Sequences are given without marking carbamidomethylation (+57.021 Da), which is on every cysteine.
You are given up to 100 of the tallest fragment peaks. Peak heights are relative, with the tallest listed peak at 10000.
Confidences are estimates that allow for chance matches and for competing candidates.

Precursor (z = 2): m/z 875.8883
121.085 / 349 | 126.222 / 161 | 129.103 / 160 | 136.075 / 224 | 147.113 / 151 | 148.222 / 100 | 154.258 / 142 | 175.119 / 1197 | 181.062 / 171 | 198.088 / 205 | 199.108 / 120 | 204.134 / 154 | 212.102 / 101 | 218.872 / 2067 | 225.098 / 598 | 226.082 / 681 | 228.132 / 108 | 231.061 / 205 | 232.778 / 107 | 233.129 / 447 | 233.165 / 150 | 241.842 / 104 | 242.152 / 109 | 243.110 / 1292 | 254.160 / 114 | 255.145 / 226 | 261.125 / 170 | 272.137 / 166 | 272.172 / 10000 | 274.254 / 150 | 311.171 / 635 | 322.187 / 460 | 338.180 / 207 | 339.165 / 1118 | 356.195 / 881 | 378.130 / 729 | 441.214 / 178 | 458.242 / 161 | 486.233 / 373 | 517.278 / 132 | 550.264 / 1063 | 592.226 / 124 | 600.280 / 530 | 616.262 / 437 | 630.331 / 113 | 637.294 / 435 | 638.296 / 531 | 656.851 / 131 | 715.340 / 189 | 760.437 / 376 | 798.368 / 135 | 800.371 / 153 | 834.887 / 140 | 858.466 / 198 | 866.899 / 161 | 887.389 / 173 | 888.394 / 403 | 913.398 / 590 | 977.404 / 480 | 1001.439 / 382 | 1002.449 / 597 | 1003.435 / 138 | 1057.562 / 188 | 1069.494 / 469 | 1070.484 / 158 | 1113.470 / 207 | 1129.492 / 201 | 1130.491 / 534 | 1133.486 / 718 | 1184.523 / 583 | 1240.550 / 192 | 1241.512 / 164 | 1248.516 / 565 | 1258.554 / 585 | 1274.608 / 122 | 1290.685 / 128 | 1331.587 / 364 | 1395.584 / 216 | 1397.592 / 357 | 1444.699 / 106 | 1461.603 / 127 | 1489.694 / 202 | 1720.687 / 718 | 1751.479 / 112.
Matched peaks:
mz,ion
175.119,y1
272.172,y2
616.262,y5
715.340,y6
977.404,y8
1133.486,y10
1248.516,y11
1395.584,y12
243.110,b2
356.195,b3
254.160,y2-18
255.145,y2-17
913.398,y8-64
1069.494,y10-64
1184.523,y11-64
1331.587,y12-64
225.098,b2-18
226.082,b2-17
338.180,b3-18
339.165,b3-17
486.233,b4-17
600.280,b5-18
1461.603,b13-18
866.899,precursor-18^2
228.132,internal NL
231.061,internal DD
Ranking:
1. QNLFDGVDM(+15.99)VNDDPR, 0.99
Chemical formula: C72H111N21O28S | Calculated monoisotopic mass: 1749.7628 Da | Precursor error: -0.4 ppm | Matched intensity: 57% | Backbone bonds with an ion: 9 of 14 | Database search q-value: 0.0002

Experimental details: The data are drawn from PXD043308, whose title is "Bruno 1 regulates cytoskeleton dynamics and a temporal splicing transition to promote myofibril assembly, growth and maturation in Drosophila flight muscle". Species sampled: Drosophila melanogaster. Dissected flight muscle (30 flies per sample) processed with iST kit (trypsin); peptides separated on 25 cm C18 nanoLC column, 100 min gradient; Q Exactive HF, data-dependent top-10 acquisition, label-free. The sample was digested using trypsin. Measured on Q Exactive HF (HCD).